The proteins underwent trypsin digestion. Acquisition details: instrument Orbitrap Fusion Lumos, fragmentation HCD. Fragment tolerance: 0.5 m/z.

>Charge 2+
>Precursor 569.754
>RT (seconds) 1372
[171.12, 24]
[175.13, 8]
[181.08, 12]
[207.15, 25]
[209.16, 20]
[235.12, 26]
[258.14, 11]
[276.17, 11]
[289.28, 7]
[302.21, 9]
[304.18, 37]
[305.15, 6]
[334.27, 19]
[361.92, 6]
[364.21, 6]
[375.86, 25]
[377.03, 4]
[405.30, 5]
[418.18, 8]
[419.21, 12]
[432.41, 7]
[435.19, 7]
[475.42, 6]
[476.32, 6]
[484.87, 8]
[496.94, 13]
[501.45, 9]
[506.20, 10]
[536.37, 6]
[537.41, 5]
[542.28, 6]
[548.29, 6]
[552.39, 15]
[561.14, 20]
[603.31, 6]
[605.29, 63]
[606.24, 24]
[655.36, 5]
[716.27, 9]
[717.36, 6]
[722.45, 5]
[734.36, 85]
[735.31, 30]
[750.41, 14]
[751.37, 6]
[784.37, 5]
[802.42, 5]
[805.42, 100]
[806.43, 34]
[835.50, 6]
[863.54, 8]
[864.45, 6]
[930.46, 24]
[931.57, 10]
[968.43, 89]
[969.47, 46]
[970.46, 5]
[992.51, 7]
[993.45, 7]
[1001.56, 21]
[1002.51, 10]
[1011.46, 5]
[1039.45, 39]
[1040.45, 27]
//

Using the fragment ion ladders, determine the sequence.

From precursor m/z 569.754 and charge 2+, the neutral mass comes to 1137.493 Da.

The y series goes from the C-terminus, and its starting value is water plus a proton (19.018):
y1 175.13: +156.11 = R
y2 304.18: +129.05 = E
y3 419.21: +115.03 = D
y4 548.29: +129.08 = E
y5 605.29: +57.00 = G
y6 734.36: +129.07 = E
y7 805.42: +71.06 = A
y8 968.43: +163.01 = Y
y9 1039.45: +71.02 = A
Mass difference, last y ion to MH+: 99.05 = V

b-ion series, N-terminus onward, starting at 1.007 (a proton):
b2 171.12: +170.11 = a gap that may be A + V, or G + L/I (this step gives no order)
b3 334.27: +163.15 = Y
b4 405.30: +71.03 = A
b 835.50: +430.20 = a stretch that the mass alone does not identify
(MH+ - H2O) less the final b ion: 284.99 = a gap that may be E + R, or V + W (this step gives no order)

Calculated mass 1137.494 Da; matched peptide VAYAEGEDER.

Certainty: almost certain
Peak annotations:
m/z 171.12: b2+
m/z 175.13: y1+
m/z 304.18: y2+
m/z 334.27: b3+
m/z 405.30: b4+
m/z 419.21: y3+
m/z 484.87: y8++
m/z 548.29: y4+
m/z 605.29: y5+
m/z 606.24: y5+ isotope
m/z 716.27: y6-H2O+
m/z 734.36: y6+
m/z 735.31: y6+ isotope
m/z 805.42: y7+
m/z 806.43: y7+ isotope
m/z 835.50: b8+
m/z 968.43: y8+
m/z 969.47: y8+ isotope
m/z 1039.45: y9+
m/z 1040.45: y9+ isotope